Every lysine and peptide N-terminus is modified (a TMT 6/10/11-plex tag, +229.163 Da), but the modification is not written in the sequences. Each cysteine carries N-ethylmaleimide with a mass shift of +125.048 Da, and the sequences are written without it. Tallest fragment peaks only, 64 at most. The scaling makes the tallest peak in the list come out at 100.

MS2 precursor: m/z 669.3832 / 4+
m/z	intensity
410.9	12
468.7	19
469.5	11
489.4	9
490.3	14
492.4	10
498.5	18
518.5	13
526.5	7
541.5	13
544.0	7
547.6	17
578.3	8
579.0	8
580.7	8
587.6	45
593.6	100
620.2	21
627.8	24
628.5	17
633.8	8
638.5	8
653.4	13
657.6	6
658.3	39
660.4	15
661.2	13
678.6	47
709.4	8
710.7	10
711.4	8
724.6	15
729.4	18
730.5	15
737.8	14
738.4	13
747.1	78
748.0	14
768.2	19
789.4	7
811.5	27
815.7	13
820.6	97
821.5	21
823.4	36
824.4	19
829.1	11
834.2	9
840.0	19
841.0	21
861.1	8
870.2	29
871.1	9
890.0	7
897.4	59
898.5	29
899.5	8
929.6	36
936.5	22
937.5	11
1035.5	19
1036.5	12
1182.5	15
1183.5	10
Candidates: {"TGYSANIVFHTKPFYGGK": "99%"}
Modifications: only the fixed ones; Monoisotopic mass: 2673.4887 Da; Error: +5.6 ppm; Share of listed intensity explained: 53%; Source protein: Oxysterol-binding protein-related protein 9 (Osbpl9, A2A8Z1); Location: 584-601; Protein's organism: Mus musculus; Observed mass: 2673.504 Da
Identified fragments:
490.3,y3
498.5,y9³⁺
547.6,y10³⁺
593.6,b12³⁺
638.5,b4
653.4,y4
660.4,b10²⁺
678.6,y8²⁺
709.4,b5
747.1,y9²⁺
820.6,y10²⁺
823.4,b6
824.4,b6 isotope
861.1,y11-H2O²⁺
870.2,y11²⁺
897.4,y6
898.5,y6 isotope
936.5,b7
937.5,b7 isotope
1035.5,b8
1036.5,b8 isotope
1182.5,b9
1183.5,b9 isotope

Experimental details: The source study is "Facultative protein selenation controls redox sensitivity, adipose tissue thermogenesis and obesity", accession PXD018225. In terms of species, the sample is from Mus musculus. For digestion, trypsin was used. Fragment spectra were generated by CID and measured on LTQ Orbitrap Velos. Low-resolution MS/MS; allow 0.5 m/z on fragment masses.